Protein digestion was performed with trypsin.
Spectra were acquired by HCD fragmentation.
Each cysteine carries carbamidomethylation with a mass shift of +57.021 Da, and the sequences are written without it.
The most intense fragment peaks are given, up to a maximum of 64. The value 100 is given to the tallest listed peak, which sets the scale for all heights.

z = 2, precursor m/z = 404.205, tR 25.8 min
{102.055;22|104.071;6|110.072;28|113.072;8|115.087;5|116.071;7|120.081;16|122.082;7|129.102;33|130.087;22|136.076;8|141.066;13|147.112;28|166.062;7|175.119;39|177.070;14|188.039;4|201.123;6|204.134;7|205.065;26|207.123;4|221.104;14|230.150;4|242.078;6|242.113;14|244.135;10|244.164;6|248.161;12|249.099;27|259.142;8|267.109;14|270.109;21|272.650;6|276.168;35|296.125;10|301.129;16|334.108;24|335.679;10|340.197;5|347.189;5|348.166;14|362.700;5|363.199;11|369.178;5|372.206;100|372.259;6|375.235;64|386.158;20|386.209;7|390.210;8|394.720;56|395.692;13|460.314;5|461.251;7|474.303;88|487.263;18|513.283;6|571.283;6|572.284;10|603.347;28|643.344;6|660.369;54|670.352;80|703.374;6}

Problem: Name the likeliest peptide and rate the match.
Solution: M[Oxidation]GEVVTR - 99%

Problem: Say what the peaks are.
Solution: 175.12 -> y1, 276.17 -> y2, 375.24 -> y3, 474.30 -> y4, 603.35 -> y5, 660.37 -> y6, 205.07 -> b2, 334.11 -> b3, 259.14 -> y2-NH3, 643.34 -> y6-NH3, 141.07 -> b2-CH4SO, 270.11 -> b3-CH4SO, 369.18 -> b4-CH4SO, 177.07 -> a2, 372.21 -> precursor-CH4SO++, 395.69 -> precursor-NH3++, 102.06 -> imm. E

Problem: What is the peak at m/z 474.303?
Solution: Ion y4 is the peak at m/z 474.303: the last 4 residues (VVTR), charge 1+.